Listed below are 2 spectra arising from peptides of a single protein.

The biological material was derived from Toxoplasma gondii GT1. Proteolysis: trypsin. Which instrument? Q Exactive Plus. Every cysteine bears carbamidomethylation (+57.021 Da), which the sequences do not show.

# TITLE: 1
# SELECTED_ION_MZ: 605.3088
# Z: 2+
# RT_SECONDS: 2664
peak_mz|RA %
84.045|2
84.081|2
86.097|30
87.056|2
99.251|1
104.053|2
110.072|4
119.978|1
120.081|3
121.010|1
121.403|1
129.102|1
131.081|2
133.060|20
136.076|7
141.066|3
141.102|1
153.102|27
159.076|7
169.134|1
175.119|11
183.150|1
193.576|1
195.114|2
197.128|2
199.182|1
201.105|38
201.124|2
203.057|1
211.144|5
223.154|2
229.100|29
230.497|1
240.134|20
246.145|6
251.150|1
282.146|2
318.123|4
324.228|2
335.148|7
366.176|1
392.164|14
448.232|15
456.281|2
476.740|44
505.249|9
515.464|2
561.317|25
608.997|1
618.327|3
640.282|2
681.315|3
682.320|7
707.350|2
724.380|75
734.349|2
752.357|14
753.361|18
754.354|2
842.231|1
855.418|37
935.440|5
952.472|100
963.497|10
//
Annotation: 952.472: y7+, 724.380: y5+, 476.740: y7++, 201.105: internal PM-CO, 855.418: y6+, 86.097: immonium L/I, 229.100: internal PM, 561.317: y4+, 240.134: b3-H2O+, 448.232: y3+, 392.164: internal PMY, 175.119: y1+, 505.249: internal PMYL, 159.076: b2+, 335.148: y2+, 136.076: immonium Y, 935.440: y7-NH3+, 318.123: y2-NH3+, 141.066: b2-H2O+, 618.327: internal PMYLL, 707.350: y5-NH3+, 131.081: a2+, 197.128: internal VP, 104.053: immonium M, 169.134: internal VP-CO
Top candidate: ASVPMYLLCR - 99%
Likely interfering peptide: HIDLSDAPLLN [z=2] - 133.060: y1+, 246.145: y2+, 251.150: b2+, 366.176: b3+, 456.281: y4+, 681.315: b6+, 752.357: b7+

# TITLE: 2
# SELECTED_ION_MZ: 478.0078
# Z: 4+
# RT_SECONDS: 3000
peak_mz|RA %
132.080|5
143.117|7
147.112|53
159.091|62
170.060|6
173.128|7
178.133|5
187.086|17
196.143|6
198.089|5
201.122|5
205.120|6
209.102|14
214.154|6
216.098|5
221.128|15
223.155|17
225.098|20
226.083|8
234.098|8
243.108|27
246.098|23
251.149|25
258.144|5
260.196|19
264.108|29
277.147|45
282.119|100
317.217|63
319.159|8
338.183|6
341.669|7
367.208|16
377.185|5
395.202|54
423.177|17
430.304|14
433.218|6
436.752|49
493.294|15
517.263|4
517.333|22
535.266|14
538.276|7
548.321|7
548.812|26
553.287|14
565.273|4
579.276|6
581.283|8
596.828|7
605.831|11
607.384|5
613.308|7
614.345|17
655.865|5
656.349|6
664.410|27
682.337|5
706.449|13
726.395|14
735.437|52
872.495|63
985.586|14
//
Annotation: 282.119: b3+, 317.217: y3+, 872.495: y8+, 159.091: immonium W, 395.202: b4+, 147.112: y1+, 735.437: y7+, 436.752: y8++, 264.108: b3-H2O+, 664.410: y6+, 243.108: internal NQ, 548.812: y10-NH3++, 251.149: internal HI, 517.333: y5+, 225.098: internal SH, 260.196: y2+, 614.345: y11++, 223.155: internal HI-CO, 367.208: a4+, 493.294: y9++, 985.586: y9+, 553.287: a5+, 430.304: y4+, 209.102: internal HA, 605.831: y11-NH3++, 581.283: b5+, 173.128: internal SI-CO, 341.669: b6++, 548.321: y10-H2O++, 538.276: internal HIWT, 579.276: b10-NH3++, 656.349: y12-NH3++, 338.183: internal SHI, 201.122: internal SI, 258.144: internal SIG, 216.098: internal TN, 682.337: b6+, 655.865: y12-H2O++
Top candidate: GSHIWTNQIHAFSIGLK - 99%

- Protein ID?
  asparagine synthase (glutamine-hydrolyzing) (TGGT1_253430, A0A125YQ67).

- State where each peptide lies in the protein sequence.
  GSHIWTNQIHAFSIGLK (291-307), ASVPMYLLCR (357-366).

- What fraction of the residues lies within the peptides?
  27 of 588 amino acid residues (5%).